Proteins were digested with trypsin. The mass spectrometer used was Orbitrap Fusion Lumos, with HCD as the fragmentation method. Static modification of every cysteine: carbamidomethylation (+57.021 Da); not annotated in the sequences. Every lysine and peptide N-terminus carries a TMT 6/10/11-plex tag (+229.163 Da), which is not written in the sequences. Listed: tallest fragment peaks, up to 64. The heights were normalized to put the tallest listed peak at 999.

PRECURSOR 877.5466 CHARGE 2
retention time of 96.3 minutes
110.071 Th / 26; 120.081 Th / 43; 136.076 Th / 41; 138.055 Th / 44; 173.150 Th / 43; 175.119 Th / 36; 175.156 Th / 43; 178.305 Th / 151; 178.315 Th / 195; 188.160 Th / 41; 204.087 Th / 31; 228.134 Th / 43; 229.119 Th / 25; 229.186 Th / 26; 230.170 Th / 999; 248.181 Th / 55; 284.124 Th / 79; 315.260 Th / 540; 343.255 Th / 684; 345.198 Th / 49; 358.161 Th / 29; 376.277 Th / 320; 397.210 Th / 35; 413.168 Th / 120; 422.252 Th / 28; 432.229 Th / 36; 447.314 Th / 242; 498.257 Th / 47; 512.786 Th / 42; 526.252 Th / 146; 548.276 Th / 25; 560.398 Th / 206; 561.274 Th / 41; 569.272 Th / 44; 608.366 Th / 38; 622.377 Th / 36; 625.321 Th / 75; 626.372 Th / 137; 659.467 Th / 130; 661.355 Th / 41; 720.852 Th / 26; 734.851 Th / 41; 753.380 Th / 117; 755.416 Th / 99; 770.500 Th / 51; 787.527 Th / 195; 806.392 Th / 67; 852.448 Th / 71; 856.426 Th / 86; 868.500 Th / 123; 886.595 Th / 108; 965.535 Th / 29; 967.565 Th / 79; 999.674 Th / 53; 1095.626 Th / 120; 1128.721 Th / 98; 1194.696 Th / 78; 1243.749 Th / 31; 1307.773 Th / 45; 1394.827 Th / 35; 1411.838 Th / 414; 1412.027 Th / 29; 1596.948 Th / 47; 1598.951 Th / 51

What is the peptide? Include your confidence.
IPADELVQVIAK (0.99)

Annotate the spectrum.
230.170 -> cleaved tag; 343.255 -> b1; 315.260 -> a1; 1411.838 -> y11; 376.277 -> y1; 447.314 -> y2; 560.398 -> y3; 787.527 -> y5; 526.252 -> internal-PADEL; 626.372 -> b4; 659.467 -> y4; 868.500 -> b6; 1095.626 -> b8; 413.168 -> internal-PADE; 886.595 -> y6; 755.416 -> b5; 1128.721 -> y8; 284.124 -> internal-PAD; 967.565 -> b7; 1194.696 -> b9; 625.321 -> internal-PADELV; 999.674 -> y7; 770.500 -> y5-NH3; 1307.773 -> b10; 228.134 -> internal-VQ; 608.366 -> b4-H2O; 622.377 -> y9++; 1243.749 -> y9; 358.161 -> internal-DEL